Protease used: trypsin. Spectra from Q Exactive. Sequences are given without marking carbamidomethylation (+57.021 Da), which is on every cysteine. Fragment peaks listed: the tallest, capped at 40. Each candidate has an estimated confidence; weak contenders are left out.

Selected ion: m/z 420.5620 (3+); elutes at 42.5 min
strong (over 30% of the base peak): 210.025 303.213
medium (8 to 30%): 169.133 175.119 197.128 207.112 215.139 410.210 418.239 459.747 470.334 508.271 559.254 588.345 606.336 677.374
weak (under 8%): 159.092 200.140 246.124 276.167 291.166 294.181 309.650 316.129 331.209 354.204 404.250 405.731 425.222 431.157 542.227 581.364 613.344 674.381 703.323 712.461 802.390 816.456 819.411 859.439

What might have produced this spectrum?
KWEDIGLDKR [very strong, 99%]

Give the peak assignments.
Imm-W: 159.092
y1: 175.119
y2: 303.213
y3: 418.239
internal-WED: 431.157
b4-NH3: 542.227
b4: 559.254
y5: 588.345
y7: 816.456

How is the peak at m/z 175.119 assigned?
m/z 175.119 represents y1, namely the last residue (R), charge 1+.

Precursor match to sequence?
Computed m/z 420.5629, giving -2.2 ppm error.